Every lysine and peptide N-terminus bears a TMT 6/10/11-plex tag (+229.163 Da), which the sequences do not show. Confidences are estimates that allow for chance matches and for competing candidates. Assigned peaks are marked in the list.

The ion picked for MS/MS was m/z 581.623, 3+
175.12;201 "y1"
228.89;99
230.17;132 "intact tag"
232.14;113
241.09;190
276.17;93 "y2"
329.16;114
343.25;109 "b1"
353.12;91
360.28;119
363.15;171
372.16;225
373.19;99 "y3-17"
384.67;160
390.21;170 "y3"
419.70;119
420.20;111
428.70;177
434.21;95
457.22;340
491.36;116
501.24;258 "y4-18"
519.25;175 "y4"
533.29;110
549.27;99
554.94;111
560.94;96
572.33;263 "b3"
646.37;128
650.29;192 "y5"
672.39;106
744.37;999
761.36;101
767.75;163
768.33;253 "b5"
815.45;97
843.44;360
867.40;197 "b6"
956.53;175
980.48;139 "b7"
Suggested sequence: LNDGDVLLMENTR and an aluminium ion in place of three protons (+23.958 Da), position not fixed by the fragments (very likely)
Organism: Lacticaseibacillus rhamnosus | Observed mass: 1741.847 Da

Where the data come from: The sample material stems from Lacticaseibacillus rhamnosus. Sample conditions: strain: BS-Pro-8 (KCTC 15876BP); material: bacterial vesicles (extracellular vesicles and cell-derived vesicles, pooled); method: TMT 6-plex, nano-LC C18, Orbitrap Exploris 480; tmt channels: extracellular vesicles and cell-derived vesicles. Proteins were digested with trypsin. The data were collected using HCD fragmentation.